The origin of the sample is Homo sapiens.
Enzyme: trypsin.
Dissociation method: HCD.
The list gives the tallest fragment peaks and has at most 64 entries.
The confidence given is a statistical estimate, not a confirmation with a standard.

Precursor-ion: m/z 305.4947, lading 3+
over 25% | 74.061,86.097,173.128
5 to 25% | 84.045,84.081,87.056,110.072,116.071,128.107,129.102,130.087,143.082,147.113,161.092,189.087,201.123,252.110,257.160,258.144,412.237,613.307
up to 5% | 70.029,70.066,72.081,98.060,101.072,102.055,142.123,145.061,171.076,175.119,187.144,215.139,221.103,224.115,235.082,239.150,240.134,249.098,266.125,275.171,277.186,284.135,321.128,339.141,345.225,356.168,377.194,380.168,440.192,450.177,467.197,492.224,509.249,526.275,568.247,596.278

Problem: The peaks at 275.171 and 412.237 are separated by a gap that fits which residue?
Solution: Here the gap is 137.066, a match for histidine (H) with its residue mass of 137.059.

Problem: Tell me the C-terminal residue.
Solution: Lysine (K)

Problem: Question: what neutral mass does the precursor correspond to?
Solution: The calculation (m/z − 1.00728) × 3 returns 913.462 Da.

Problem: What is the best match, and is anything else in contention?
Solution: SLTSNHQK, confident

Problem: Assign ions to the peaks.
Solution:
ion	m/z
y1²⁺	74.06
immonium Q-NH3	84.05
immonium K-NH3	84.08
immonium L/I	86.10
immonium N	87.06
immonium Q	101.07
immonium H	110.07
y1-H2O	129.10
y1-NH3	130.09
y1	147.11
internal TS-CO	161.09
internal TS-H2O	171.08
a2	173.13
internal LT-CO	187.14
internal TS	189.09
b2	201.12
internal LT	215.14
internal NH-CO	224.12
internal NH	252.11
y2-H2O	257.16
y2-NH3	258.14
internal HQ	266.13
y2	275.17
internal SNH	339.14
internal NHQ	380.17
y3	412.24
internal TSNH	440.19
internal SNHQ	467.20
y4-NH3	509.25
y4	526.28
y5-NH3	596.28
y5	613.31

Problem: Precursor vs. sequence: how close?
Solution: Since the calculated m/z is 305.4945, the error works out to +0.6 ppm.

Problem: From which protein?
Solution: Caveolae-associated protein 2 (CAVIN2, O95810), residues 274 to 281.